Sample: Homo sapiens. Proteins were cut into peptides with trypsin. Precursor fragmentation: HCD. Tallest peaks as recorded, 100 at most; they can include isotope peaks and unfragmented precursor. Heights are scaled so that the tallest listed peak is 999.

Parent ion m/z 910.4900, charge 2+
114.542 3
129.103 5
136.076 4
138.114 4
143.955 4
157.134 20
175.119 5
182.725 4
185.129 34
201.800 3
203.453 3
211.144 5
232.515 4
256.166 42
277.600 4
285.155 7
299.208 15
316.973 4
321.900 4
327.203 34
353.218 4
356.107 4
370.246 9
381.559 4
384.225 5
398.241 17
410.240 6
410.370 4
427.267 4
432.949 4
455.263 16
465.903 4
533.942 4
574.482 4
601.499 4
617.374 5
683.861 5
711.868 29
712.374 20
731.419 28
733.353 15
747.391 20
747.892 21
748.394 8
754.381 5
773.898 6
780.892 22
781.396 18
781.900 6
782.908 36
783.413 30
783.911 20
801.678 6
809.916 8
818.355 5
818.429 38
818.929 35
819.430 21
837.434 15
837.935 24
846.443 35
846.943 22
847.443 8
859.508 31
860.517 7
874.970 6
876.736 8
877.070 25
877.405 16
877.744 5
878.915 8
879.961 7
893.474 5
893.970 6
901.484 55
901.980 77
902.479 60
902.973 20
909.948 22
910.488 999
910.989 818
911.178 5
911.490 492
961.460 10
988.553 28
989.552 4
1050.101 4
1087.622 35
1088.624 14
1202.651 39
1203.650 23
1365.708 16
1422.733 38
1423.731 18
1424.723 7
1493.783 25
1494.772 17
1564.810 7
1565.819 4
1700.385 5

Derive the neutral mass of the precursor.
Neutral mass = 2 × (m/z − 1.00728) = 1818.965 Da.

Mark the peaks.
y1-H2O = 129.103; Y immonium = 136.076; a2 = 157.134; b2 = 185.129; b3 = 256.166; a4 = 299.208; b4 = 327.203; a5 = 370.246; b5 = 398.241; a6 = 427.267; b6 = 455.263; y5 = 617.374; y12++ = 711.868; y12++ 13C = 712.374; y6 = 731.419; b8 = 733.353; y13++ = 747.391; y13++ 13C = 747.892; y13++ 13C2 = 748.394; y14-H2O++ = 773.898; b15++ = 780.892; b15++ 13C = 781.396; b15++ 13C2 = 781.900; y14++ = 782.908; y14++ 13C = 783.413; y14++ 13C2 = 783.911; y15-NH3++ = 809.916; y15++ = 818.429; y15++ 13C = 818.929; y15++ 13C2 = 819.430; b16++ = 837.434; b16++ 13C = 837.935; y7 = 859.508; y7 13C = 860.517; y16++ = 874.970; p-H2O++ = 901.484; p-NH3++ = 901.980; p-NH3++ 13C = 902.479; p++ = 910.488; p++ 13C = 910.989; p++ 13C2 = 911.490; b10 = 961.460; y8 = 988.553; y8 13C = 989.552; y9 = 1087.622; y9 13C = 1088.624; y10 = 1202.651; y10 13C = 1203.650; y11 = 1365.708; y12 = 1422.733; y12 13C = 1423.731; y12 13C2 = 1424.723; y13 = 1493.783; y14 = 1564.810; y14 13C = 1565.819

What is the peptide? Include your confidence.
ALAAAGYDVEKNNSRIK - 99%

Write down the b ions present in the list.
b2, b3, b4, b5, b6, b8, b10, b15 and b16.

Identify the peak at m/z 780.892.
m/z 780.892 is labelled b15++, which refers to the first 15 residues (ALAAAGYDVEKNNSR), charge 2+.

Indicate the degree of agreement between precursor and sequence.
Calculation gives m/z 910.4867, hence an error of +3.6 ppm.

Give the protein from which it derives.
Histone H1.4 (H1-4, P10412), residues 65 to 81; it is shared, with other genes numbering 4.